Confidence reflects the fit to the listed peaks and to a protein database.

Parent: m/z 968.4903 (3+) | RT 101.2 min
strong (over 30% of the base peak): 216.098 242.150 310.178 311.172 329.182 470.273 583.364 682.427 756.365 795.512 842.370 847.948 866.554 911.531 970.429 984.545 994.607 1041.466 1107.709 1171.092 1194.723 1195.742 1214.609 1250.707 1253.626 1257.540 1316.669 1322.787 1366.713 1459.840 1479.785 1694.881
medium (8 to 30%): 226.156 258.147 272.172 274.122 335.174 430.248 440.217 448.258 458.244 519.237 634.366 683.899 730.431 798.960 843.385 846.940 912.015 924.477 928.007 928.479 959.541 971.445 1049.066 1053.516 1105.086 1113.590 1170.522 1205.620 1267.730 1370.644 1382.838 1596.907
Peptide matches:
1. LGTGFSDEELEEHHQSLQALVLPTPR, confident
Molecular formula: C127H199N35O43
Calculated monoisotopic mass: 2902.4461 Da
Precursor mass error: +1.0 ppm
Organism: Mus musculus
Neutral mass: 2902.449 Da
Assignments:
272.17,y2
470.27,y4
583.36,y5
682.43,y6
795.51,y7
866.55,y8
994.61,y9
1107.71,y10
1194.72,y11
1322.79,y12
1459.84,y13
730.43,y13^2
1596.91,y14
798.96,y14^2
928.01,y16^2
984.55,y17^2
1049.07,y18^2
1113.59,y19^2
1171.09,y20^2
1214.61,y21^2
329.18,b4
1316.67,b24^2
1105.09,y19-NH3^2
1205.62,y21-H2O^2
311.17,b4-H2O
458.24,b5-H2O
216.10,int(QS)
242.15,int(LQ)

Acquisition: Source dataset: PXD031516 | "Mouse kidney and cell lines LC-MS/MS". The sample is from Mus musculus. Conditions of this sample: genotype: wild type. The sample was digested using trypsin. Fragmentation was carried out by HCD.